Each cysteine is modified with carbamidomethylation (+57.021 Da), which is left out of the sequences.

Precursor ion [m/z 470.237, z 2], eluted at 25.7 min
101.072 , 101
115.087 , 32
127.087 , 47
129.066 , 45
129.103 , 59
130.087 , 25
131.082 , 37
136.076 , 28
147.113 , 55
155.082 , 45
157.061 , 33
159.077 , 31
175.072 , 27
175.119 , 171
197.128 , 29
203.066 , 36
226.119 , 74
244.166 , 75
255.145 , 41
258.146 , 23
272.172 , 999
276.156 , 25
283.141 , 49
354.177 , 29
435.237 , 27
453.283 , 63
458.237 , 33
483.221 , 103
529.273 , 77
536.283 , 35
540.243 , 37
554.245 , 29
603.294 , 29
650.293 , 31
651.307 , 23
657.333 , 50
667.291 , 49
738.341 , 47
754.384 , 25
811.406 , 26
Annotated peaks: 101.072 is a2; 127.087 is int. GP-CO; 129.066 is b2; 155.082 is int. GP; 175.119 is y1; 226.119 is int. PQ; 255.145 is y2-NH3; 272.172 is y2; 283.141 is b4; 354.177 is int. AGPQ; 458.237 is y4; 483.221 is int. PQAAD; 529.273 is y5; 650.293 is b8-H2O; 657.333 is y6; 754.384 is y7; 811.406 is y8
Best candidate: GAGPQAADPR
Probability: 99%
Chemical formula: C38H62N14O14; Share of listed intensity explained: 69%; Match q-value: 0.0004; Stretches of unproven order: G1-A2, A7-D8

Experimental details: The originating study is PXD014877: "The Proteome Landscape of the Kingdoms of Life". Proteolysis: trypsin. Which instrument and fragmentation? Q Exactive and HCD.